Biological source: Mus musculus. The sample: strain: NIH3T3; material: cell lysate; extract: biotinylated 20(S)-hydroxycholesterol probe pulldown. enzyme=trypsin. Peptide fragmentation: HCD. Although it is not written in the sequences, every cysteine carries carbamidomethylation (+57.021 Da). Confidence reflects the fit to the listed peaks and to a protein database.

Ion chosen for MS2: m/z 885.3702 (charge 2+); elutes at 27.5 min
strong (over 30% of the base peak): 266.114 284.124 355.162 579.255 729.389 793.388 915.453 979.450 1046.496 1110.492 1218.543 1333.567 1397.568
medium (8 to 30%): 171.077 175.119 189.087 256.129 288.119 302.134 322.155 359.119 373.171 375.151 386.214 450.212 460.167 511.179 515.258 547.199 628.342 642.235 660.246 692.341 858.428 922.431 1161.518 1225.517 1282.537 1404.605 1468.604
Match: (ac)-ASTADGDMGETLEQM(ox)R (prob. 0.99)
Mods: acetylation on the N-terminus and oxidation on M15; Bond coverage: 13 of 15; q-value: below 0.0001; Organism: Mus musculus
Peak identities: 284.124: b3-H2O; 915.453: y8-CH4SO; 979.450: y8; 1333.567: y12-CH4SO; 355.162: b4-H2O; 1046.496: y9-CH4SO; 579.255: y4; 793.388: y6; 1110.492: y9; 1218.543: y11-CH4SO; 729.389: y6-CH4SO; 1397.568: y12; 450.212: y3; 515.258: y4-CH4SO; 373.171: b4; 302.134: b3; 375.151: int. STAD; 692.341: y5; 1282.537: y11; 1404.605: y13-CH4SO; 1161.518: y10-CH4SO; 288.119: int. TAD; 175.119: y1; 171.077: int. ST-H2O; 922.431: y7; 386.214: y3-CH4SO; 858.428: y7-CH4SO; 660.246: b7; 359.119: int. ADGD; 628.342: y5-CH4SO; 1225.517: y10; 642.235: b7-H2O; 322.155: y2; 1468.604: y13; 189.087: int. ST